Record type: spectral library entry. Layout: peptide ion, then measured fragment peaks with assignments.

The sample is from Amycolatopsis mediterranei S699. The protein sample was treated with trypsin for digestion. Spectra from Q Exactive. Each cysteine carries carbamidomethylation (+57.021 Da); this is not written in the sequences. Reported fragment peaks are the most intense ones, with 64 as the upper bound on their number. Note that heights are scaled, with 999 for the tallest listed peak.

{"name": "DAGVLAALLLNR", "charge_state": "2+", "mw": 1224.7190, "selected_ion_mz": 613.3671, "ions": [[86.097, 156, "imm L/I"], [187.071, 154, "b2"], [244.093, 633, "b3"], [315.166, 125, "a4"], [315.488, 120], [343.159, 170, "b4"], [402.239, 143], [515.330, 129, "y4"], [699.451, 486, "y6"], [770.487, 588, "y7"], [883.576, 999, "y8"]]}
How sure: secure, 99%

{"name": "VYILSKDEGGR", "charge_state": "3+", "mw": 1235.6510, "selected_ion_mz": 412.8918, "ions": [[86.097, 787, "imm L/I"], [101.072, 127], [110.072, 158], [115.087, 26], [121.776, 22], [127.087, 27], [128.107, 70], [129.102, 226], [136.076, 736, "imm Y"], [143.118, 49], [154.087, 120], [171.114, 81], [173.129, 999], [175.120, 134, "y1"], [178.054, 83], [185.165, 307], [187.145, 96], [197.128, 37], [199.181, 243], [201.123, 238], [209.104, 29], [210.026, 34], [213.160, 193], [216.135, 35], [227.175, 76], [235.145, 410, "a2"], [249.160, 198], [263.141, 90, "b2"], [277.154, 90], [284.198, 83], [289.161, 35, "y3"], [331.167, 48, "y6++"], [342.182, 301], [355.145, 259], [360.183, 43], [374.685, 128, "y7++"], [375.184, 143], [377.703, 52], [418.202, 149, "y4"], [431.228, 132, "y8++"], [431.725, 168], [462.757, 117], [487.771, 46, "y9++"], [488.270, 125], [513.786, 81], [519.295, 50], [533.231, 243, "y5"], [546.300, 326], [599.319, 122], [661.330, 50, "y6"], [683.356, 194], [748.359, 324, "y7"], [754.394, 121], [825.436, 307], [861.441, 136, "y8"], [862.443, 145, "y8 M+1"]]}
How sure: secure, 99%